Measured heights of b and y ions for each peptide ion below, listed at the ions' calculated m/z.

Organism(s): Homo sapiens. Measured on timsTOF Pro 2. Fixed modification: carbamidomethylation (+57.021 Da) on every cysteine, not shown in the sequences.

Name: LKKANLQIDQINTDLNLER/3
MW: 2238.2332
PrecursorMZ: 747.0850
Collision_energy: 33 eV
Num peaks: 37
304.162 21 y2+
370.281 14 b3+
398.756 28 b7++
417.246 14 y3+
430.727 28 y7++
441.318 27 b4+
455.298 39 b8++
487.749 15 y8++
512.811 28 b9++
531.289 34 y4+
544.291 31 y9++
555.361 23 b5+
576.840 100 b10++
608.320 35 y10++
633.382 13 b11++
644.373 34 y5+
668.445 17 b6+
690.404 24 b12++
722.376 17 y12++
740.928 31 b13++
759.400 39 y6+
796.504 36 b7+
798.441 25 b14++
854.983 6 b15++
860.447 21 y7+
909.588 27 b8+
968.547 15 b17++
974.490 35 y8+
999.534 48 y17++
1024.615 26 b9+
1033.068 19 b18++
1087.574 39 y9+
1152.674 6 b10+
1215.633 6 y10+
1265.758 6 b11+
1330.660 6 y11+
1443.744 12 y12+

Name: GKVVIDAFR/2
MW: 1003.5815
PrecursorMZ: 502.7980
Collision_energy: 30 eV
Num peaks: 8
285.192 60 b3+
322.187 28 y2+
384.261 32 b4+
393.224 89 y3+
508.251 100 y4+
621.336 12 y5+
720.404 80 y6+
819.472 73 y7+

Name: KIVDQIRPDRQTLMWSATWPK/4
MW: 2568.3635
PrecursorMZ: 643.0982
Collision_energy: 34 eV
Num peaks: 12
244.166 76 y2+
430.245 51 y3+
531.293 91 y4+
602.330 27 y5+
689.362 44 y6+
697.424 24 b6+
936.981 93 y15++
984.528 96 b16++
993.523 24 y16++
1006.482 22 y8+
1020.046 100 b17++
1070.570 51 b18++

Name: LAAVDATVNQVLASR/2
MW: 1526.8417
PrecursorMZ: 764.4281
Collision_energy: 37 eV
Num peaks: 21
185.128 67 b2+
256.166 100 b3+
262.151 25 y2+
333.188 36 y3+
355.234 31 b4+
446.272 51 y4+
470.261 34 b5+
541.298 18 b6+
545.341 50 y5+
642.346 21 b7+
673.399 53 y6+
787.442 58 y7+
855.457 16 b9+
886.510 44 y8+
983.516 15 b10+
987.558 66 y9+
1058.595 39 y10+
1082.584 16 b11+
1173.622 55 y11+
1272.691 26 y12+
1343.728 14 y13+

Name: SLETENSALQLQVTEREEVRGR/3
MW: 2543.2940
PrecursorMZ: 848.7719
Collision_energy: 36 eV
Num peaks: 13
330.166 14 b3+
431.214 16 b4+
451.252 82 y7++
487.310 64 y4+
560.256 16 b5+
679.860 78 y11++
800.432 40 y13++
856.974 34 y14++
892.492 29 y15++
1030.539 29 y8+
1057.551 60 y18++
1108.075 100 y19++
1172.596 77 y20++

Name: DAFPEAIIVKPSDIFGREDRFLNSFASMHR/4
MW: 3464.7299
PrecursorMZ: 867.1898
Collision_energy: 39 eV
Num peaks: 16
334.140 100 b3+
431.193 36 b4+
530.250 52 y4+
560.235 69 b5+
591.332 54 b11++
605.295 93 y10++
631.272 92 b6+
634.848 49 b12++
683.346 57 y11++
692.361 39 b13++
744.356 66 b7+
822.438 38 b15++
857.440 36 b8+
949.431 16 y8+
956.509 16 b9+
1042.018 20 y17++

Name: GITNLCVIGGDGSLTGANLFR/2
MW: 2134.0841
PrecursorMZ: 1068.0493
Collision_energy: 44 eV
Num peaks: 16
322.187 57 y2+
386.203 63 b4+
549.314 100 y4+
620.352 75 y5+
677.373 32 y6+
758.387 35 b7+
778.421 98 y7+
871.471 16 b8+
891.505 21 y8+
978.537 40 y9+
985.514 41 b10+
1035.558 35 y10+
1207.607 36 y12+
1264.628 35 y13+
1377.712 17 y14+
1636.811 52 y16+

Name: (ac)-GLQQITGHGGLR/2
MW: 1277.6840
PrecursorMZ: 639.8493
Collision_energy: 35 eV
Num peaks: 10
288.203 37 y2+
345.224 13 y3+
402.246 35 y4+
539.305 49 y5+
596.326 16 y6+
697.374 100 y7+
810.458 15 y8+
877.453 64 b8+
938.517 80 y9+
1066.575 32 y10+

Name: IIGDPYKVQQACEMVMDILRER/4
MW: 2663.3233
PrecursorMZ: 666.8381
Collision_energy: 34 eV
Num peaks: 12
304.162 67 y2+
343.719 22 y5++
401.233 17 y6++
496.277 38 b5+
516.287 53 y8++
726.344 100 y11++
761.862 17 y12++
886.503 35 b8+
889.921 90 y14++
939.455 80 y15++
1003.503 37 y16++
1085.034 68 y17++

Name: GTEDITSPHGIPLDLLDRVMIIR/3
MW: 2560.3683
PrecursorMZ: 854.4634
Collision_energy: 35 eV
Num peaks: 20
394.252 41 y6++
403.146 60 b4+
498.225 59 b10++
516.230 100 b5+
564.850 70 y9++
617.278 34 b6+
631.396 55 y5+
704.310 30 b7+
727.432 67 y12++
812.484 38 y14++
881.014 52 y15++
929.540 64 y16++
938.421 15 b9+
973.056 71 y17++
995.443 16 b10+
1023.580 85 y18++
1108.527 73 b11+
1128.692 16 y9+
1137.636 16 y20++
1433.691 58 b14+

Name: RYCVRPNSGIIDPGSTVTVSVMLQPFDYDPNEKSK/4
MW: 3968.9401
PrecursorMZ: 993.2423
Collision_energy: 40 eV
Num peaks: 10
658.848 12 b11++
670.312 100 y11++
702.378 13 y6+
716.362 32 b12++
734.341 70 y12++
793.399 40 b14++
1270.123 42 y23++
1316.689 38 b11+
1467.675 25 y12+
1580.759 42 y13+

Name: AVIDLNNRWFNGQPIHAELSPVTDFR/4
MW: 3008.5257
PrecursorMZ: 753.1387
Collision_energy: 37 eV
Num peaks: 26
322.187 100 y2+
367.695 78 y6++
448.751 49 b8++
467.753 27 y8++
512.308 36 b5+
538.262 52 y4+
615.325 41 b10++
636.323 68 y11++
637.330 27 y5+
734.383 71 y6+
741.391 56 y13++
821.415 54 y7+
833.931 23 y15++
890.952 44 y16++
934.499 26 y8+
964.487 49 y17++
1057.526 25 y18++
1063.542 46 y9+
1082.574 77 b9+
1095.066 46 b19++
1134.579 25 y10+
1135.577 58 y19++
1138.582 25 b20++
1271.638 53 y11+
1481.775 48 y13+
1666.855 23 y15+

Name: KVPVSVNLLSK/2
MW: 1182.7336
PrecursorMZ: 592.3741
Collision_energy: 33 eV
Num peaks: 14
228.171 5 b2+
234.145 19 y2+
347.229 5 y3+
424.292 25 b4+
460.313 21 y4+
511.324 17 b5+
574.356 26 y5+
673.424 18 y6+
724.435 26 b7+
760.456 100 y7+
837.519 33 b8+
859.525 42 y8+
956.578 79 y9+
1055.646 12 y10+